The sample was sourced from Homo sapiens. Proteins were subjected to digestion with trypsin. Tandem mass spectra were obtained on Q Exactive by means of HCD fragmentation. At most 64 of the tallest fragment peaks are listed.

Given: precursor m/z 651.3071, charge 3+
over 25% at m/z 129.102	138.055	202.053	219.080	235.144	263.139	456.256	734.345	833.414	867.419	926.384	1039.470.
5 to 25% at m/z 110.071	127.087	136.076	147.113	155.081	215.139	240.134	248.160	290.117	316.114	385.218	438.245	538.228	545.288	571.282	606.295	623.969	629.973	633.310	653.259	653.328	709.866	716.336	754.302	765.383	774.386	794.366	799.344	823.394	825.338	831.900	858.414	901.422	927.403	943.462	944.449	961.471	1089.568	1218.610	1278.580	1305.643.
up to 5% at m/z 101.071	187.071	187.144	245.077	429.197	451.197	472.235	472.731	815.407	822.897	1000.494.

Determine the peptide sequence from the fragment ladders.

Precursor (3+) at m/z 651.3071: neutral mass 1950.899 Da.

y ladder as read from the C-terminus, with water plus a proton (19.018) as the base:
y1 147.113: +128.095 = K
y2 248.160: +101.047 = T
y3 385.218: +137.058 = H
y4 456.256: +71.038 = A
y5 571.282: +115.026 = D
y6 734.345: +163.063 = Y
y7 833.414: +99.069 = V
y8 961.471: +128.057 = Q
y9 1089.568: +128.097 = K
y10 1218.610: +129.042 = E
y11 1305.643: +87.033 = S
From the final y ion to the whole peptide (MH+): 646.26 = a stretch that the mass alone does not identify

Reading from the N-terminal end, the b series starts at a proton (1.007):
b2 219.080: +218.073 = tentatively A + M(+15.99), or M + S, order unknown
b3 290.117: +71.037 = A

Joining the ladders at b 290.117 and y 1305.643: 357.15 = a stretch that the mass alone does not identify

That gives (218.073 Da)A(357.15 Da)SEKQVYDAHTK; these steps do not settle the rest.

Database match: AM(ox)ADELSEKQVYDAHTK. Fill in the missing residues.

Gap 218.073 -> AM(ox) (218.073)
Gap 357.15 -> DEL (357.154)
Calculated mass 1950.899 Da; observed 1950.899 Da.

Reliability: confident, 99%
Marked peaks:
101.071  imm Q
110.071  imm H
129.102  y1-H2O
136.076  imm Y
147.113  y1
155.081  b2-CH4SO
187.071  internal-AD
219.080  b2
235.144  internal-VY-CO
245.077  internal-DE
248.160  y2
263.139  internal-VY
290.117  b3
316.114  internal-ADE
385.218  y3
429.197  internal-ADEL
438.245  y4-H2O
456.256  y4
472.235  y8-H2O^2+
472.731  y8-NH3^2+
545.288  y9^2+
571.282  y5
629.973  precursor-CH4SO^3+
653.328  y11^2+
709.866  y12^2+
716.336  y6-H2O
734.345  y6
765.383  y13-H2O^2+
774.386  y13^2+
799.344  b8-CH4SO
815.407  y7-H2O
822.897  y14-H2O^2+
823.394  y14-NH3^2+
831.900  y14^2+
833.414  y7
858.414  y15-H2O^2+
867.419  y15^2+
943.462  y8-H2O
944.449  y8-NH3
961.471  y8
1089.568  y9
1218.610  y10
1305.643  y11